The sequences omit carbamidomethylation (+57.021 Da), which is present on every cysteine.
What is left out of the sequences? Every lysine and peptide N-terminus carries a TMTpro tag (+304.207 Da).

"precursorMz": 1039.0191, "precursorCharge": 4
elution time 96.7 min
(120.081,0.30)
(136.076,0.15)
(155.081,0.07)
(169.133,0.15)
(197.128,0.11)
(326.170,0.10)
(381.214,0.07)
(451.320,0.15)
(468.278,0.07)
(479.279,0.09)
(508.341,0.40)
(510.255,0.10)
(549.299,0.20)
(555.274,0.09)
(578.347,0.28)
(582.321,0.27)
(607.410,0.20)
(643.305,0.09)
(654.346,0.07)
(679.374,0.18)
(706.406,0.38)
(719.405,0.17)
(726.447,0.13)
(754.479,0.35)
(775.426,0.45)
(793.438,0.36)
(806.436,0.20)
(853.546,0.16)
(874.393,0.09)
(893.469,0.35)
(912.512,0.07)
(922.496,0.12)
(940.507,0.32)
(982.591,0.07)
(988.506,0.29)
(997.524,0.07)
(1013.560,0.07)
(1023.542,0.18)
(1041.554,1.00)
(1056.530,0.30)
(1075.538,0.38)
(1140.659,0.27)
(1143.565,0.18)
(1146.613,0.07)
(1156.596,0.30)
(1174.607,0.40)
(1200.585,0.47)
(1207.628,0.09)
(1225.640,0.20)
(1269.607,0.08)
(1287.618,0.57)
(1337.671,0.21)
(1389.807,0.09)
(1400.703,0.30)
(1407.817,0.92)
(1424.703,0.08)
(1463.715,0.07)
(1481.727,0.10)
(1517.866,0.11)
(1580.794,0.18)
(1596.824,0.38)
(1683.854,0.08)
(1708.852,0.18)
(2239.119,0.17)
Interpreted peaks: 549.299: y5; 719.405: y7; 806.436: y8; 893.469: y9; 1056.530: y10; 1143.565: y11; 1200.585: y12; 1287.618: y13; 1400.703: y14; 1596.824: y16; 1683.854: y17; 2239.119: y23; 479.279: b2; 578.347: b3; 706.406: b4; 793.438: b5; 940.507: b6; 1041.554: b7; 1225.640: b9; 1269.607: y13-H2O; 775.426: b5-H2O; 922.496: b6-H2O; 1023.542: b7-H2O; 1207.628: b9-H2O; 912.512: a6; 1013.560: a7; 155.081: internal PG; 169.133: internal PV-CO; 197.128: internal PV; 326.170: internal PVE; 381.214: internal PSPV; 510.255: internal PSPVE; 120.081: imm(F); 136.076: imm(Y)
Best hit: SSVQSFTPSPVEYNSPGLSSNSPVLSGSYSSGISSLSR - 99%
Modifications: only the fixed ones | Formula: C173[13C]7H283N45[15N]2O65 | Error: +0.3 ppm | Protein match: Dedicator of cytokinesis protein 4 (Dock4, A0A8I5ZNR8) | Location: 1828-1865 | Taxon: Rattus norvegicus | Residues whose order the peaks leave open: S1-S2, P8-S9, P10-S15, P16-N21, P23-V24, G32-I33, S34-R38
Probably co-isolated: YGGPPPDSVYSGVQPGIGTEVFVGK (3+, m/z 1039.22): 451.320: y1; 508.341: y2; 582.321: b3; 607.410: y3; 679.374: b4; 754.479: y4; 853.546: y5; 982.591: y6; 988.506: b7; 1075.538: b8; 1140.659: y8; 1174.607: b9; 1337.671: b10; 1407.817: y11; 1424.703: b11; 1481.727: b12; 1580.794: b13; 1708.852: b14

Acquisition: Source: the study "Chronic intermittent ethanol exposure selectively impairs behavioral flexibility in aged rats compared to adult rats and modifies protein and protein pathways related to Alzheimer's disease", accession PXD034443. Species: Rattus norvegicus. The sample: material: hippocampus; time: young adult (8 weeks old at start); tmt mix: ethanol gavage and water gavage rats; fraction: 4. The digesting enzyme was trypsin. Instrument of acquisition: Q Exactive HF.